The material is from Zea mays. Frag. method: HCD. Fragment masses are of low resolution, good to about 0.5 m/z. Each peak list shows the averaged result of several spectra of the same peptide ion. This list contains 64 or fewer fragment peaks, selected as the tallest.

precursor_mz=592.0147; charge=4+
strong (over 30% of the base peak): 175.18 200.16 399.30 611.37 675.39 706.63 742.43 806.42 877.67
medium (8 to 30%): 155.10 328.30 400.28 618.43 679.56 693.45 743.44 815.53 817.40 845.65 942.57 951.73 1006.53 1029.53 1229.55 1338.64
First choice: AQAELVDYHGSGMSIMEM(+15.99)SHR (0.80); or AQAELVDYHGSGMSIM(+15.99)EMSHR (0.15)
Identified fragments, taking the likeliest candidate: y1 175.18, y3 399.30, y5 675.39, y6 806.42, y8 1006.53, y12 1338.64, y15(2+) 877.67, y16(3+) 618.43, b2 200.16